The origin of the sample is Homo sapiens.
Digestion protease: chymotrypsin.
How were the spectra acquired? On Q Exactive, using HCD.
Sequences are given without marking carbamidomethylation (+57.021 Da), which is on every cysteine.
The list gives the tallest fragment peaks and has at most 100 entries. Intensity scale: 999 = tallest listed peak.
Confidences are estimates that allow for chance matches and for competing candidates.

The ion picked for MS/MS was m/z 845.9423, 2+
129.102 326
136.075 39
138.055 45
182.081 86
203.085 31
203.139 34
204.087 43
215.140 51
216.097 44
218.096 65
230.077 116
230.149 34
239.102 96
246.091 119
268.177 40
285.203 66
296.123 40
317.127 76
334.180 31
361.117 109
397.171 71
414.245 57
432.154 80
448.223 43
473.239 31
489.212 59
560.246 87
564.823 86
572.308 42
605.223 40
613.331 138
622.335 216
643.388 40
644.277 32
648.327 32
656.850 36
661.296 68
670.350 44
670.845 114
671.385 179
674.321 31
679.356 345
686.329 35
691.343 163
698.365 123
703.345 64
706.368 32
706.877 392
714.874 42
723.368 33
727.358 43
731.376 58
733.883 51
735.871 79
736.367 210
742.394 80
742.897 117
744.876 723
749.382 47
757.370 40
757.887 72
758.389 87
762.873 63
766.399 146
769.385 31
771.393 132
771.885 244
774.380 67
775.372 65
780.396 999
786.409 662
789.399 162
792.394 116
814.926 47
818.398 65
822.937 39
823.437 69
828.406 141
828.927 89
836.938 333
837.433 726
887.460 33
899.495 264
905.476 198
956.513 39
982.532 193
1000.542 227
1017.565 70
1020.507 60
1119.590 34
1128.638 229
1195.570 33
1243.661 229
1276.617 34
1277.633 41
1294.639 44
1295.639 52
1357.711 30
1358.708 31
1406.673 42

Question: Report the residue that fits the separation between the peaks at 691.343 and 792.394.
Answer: The residue matching the gap of 101.051 is threonine (T), residue mass 101.048.

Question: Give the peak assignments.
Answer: 203.139 y2, 334.180 y3, 448.223 y4, 691.343 y6, 792.394 y7, 905.476 y8, 1020.507 y9, 1277.633 y12, 1406.673 y13, 285.203 b2, 414.245 b3, 671.385 b6, 786.409 b7, 899.495 b8, 1000.542 b9, 1128.638 b10, 564.823 b10^2+, 1243.661 b11, 622.335 b11^2+, 1357.711 b12, 679.356 b12^2+, 744.876 b13^2+, 780.396 b14^2+, 674.321 y6-NH3, 774.380 y7-H2O, 775.372 y7-NH3, 887.460 y8-H2O, 268.177 b2-NH3, 769.385 b7-NH3, 982.532 b9-H2O, 613.331 b11-H2O^2+, 670.350 b12-H2O^2+, 670.845 b12-NH3^2+, 735.871 b13-H2O^2+, 736.367 b13-NH3^2+, 771.393 b14-H2O^2+, 771.885 b14-NH3^2+, 643.388 a6, 836.938 prec-H2O^2+, 837.433 prec-NH3^2+, 203.085 internal-MA, 215.140 internal-LT, 218.096 internal-NM-CO, 230.077 internal-DN, 230.149 internal-TK, 246.091 internal-NM, 317.127 internal-NMA, 361.117 internal-DNM, 432.154 internal-DNMA, 489.212 internal-KDNM, 1358.708 b12 isotope

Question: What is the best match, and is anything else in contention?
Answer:
* KRETGVDLTKDNMAL (prob. 0.99)

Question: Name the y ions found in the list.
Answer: y2, y3, y4, y6, y7, y8, y9, y12 and y13.

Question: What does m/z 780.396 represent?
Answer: m/z 780.396 is b14^2+: the first 14 residues (KRETGVDLTKDNMA), charge 2+.

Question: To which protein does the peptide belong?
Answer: Stress-70 protein, mitochondrial (HSPA9, P38646), residues 291 to 305.

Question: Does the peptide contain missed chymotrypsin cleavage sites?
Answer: missed=1; after L8.